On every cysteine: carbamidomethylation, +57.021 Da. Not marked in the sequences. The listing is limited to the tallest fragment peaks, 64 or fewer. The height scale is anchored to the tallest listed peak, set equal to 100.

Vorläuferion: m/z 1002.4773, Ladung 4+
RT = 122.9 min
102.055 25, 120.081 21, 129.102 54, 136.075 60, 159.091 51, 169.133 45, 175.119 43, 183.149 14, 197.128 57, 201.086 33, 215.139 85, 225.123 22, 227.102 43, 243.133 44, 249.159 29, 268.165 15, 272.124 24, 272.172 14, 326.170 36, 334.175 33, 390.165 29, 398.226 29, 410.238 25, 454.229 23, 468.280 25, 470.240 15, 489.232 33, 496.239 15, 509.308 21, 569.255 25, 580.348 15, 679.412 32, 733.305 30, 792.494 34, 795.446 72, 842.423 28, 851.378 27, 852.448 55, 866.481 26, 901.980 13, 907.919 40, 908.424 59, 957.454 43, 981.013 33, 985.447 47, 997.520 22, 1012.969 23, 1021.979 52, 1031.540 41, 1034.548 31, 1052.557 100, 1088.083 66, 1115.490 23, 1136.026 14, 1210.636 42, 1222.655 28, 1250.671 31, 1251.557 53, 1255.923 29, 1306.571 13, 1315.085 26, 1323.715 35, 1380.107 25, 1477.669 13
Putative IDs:
#1 ELAEAAKEPLPVEQDDDIEVIVDETSDHTEETSPVR with an M+1 precursor (probable)
#2 ELAEAAKEPLPVEQ[+0.9840]DDDIEVIVDETSDHTEETSPVR (outside chance)
Monoisotopic mass: 4004.8862 Da | Matched intensity: 41% | Cleavages seen: 11 of 35 | Protein match: Autophagy-related protein 16-1 (ATG16L1, Q676U5) | Protein positions: 223-258 | Protein's organism: Homo sapiens | Measured neutral mass: 4005.880 Da (M+1 peak) | Order taken from the database: E1-L2, A3-E8, P11-E13, Q14-D16, D17-I18, V22-V35
What each peak is (best match): 175.119 (y1); 851.378 (y15++); 907.919 (y16++); 957.454 (y17++); 1021.979 (y18++); 1136.026 (y20++); 1315.085 (y23++); 1477.669 (y26++); 985.447 (y26+++); 243.133 (b2); 842.423 (b8); 470.240 (b9++); 1052.557 (b10); 1012.969 (y18-H2O++); 1306.571 (y23-NH3++); 225.123 (b2-H2O); 496.239 (b5-H2O); 1034.548 (b10-H2O); 102.055 (a1); 215.139 (a2); 272.124 (internal-AEA); 326.170 (internal-PVE); 454.229 (internal-PVEQ); 468.280 (internal-KEPL); 569.255 (internal-PVEQD); 908.424 (y16++ isotope)

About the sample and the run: The sample comes from Homo sapiens. The peptides come from proteins digested with trypsin. Fragmentation method: HCD.